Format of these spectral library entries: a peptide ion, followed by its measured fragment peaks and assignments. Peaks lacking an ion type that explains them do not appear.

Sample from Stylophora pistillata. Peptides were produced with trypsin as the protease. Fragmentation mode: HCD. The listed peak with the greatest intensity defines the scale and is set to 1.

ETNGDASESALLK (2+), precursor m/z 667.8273
```text
[129.1025, 0.22] [y1-18];
[130.0859, 0.16] [y1-17];
[147.1127, 0.45] [y1];
[172.0713, 0.20] [int(NG)];
[203.1022, 0.27] [a2];
[213.0867, 0.34] [b2-18];
[216.0987, 0.09] [int(TN)];
[217.0818, 0.11] [int(SE)];
[231.0967, 0.22] [b2];
[260.1966, 0.33] [y2];
[287.0985, 0.16] [int(NGD)];
[327.1294, 0.20] [b3-18];
[373.2812, 0.20] [y3];
[384.1510, 0.32] [b4-18];
[444.3176, 0.15] [y4];
[499.1781, 0.29] [b5-18];
[531.3507, 0.38] [y5];
[660.3929, 0.37] [y6];
[747.4235, 0.99] [y7];
[818.4617, 1.00] [y8];
[933.4862, 0.45] [y9];
[972.4976, 0.09] [y10-18];
[990.5074, 0.74] [y10];
[1087.5228, 0.10] [y11-17];
[1104.5544, 0.50] [y11]
```
Estimated probability: 0.99